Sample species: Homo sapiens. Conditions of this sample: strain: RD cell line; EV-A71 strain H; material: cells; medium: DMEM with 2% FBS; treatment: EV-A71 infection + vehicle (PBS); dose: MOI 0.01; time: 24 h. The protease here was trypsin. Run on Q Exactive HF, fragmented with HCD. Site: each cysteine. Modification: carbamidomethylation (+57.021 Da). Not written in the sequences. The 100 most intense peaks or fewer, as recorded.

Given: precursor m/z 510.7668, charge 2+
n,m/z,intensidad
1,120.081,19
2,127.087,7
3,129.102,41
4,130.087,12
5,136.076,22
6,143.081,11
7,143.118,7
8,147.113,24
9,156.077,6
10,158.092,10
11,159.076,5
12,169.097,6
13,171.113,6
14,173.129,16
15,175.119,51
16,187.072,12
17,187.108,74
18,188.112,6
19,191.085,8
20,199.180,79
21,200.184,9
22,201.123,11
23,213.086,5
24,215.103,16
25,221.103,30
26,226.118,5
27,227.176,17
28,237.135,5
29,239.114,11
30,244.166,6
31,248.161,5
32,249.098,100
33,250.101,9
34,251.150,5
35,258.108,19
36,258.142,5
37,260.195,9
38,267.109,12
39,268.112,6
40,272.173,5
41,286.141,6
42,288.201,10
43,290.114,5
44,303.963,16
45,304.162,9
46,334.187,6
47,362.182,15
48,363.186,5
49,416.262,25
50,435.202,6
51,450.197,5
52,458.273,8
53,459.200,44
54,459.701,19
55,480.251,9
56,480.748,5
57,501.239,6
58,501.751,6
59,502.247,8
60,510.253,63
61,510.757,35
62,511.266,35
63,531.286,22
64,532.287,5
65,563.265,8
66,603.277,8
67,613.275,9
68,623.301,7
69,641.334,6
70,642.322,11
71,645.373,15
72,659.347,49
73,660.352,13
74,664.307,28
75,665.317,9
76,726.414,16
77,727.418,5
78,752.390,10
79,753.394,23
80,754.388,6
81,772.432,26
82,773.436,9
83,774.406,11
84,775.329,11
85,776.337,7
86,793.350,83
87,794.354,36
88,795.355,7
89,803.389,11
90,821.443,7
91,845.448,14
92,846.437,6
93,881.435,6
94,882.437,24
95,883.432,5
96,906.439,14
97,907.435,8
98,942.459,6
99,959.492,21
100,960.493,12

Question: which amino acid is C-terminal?
Arginine, symbol R.

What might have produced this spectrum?
1) [-17.0265]-QHIQDGALR 99%

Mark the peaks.
y1-NH3 = 158.092, y1 = 175.119, a2 = 221.103, b2 = 249.098, b2 isotope = 250.101, y2 = 288.201, a3 = 334.187, b3 = 362.182, b3 isotope = 363.186, y4 = 416.262, precursor-NH3 2+ = 502.247, y5 = 531.286, y5 isotope = 532.287, y6-H2O = 641.334, y6-NH3 = 642.322, y6 = 659.347, y6 isotope = 660.352, y7 = 772.432, y7 isotope = 773.436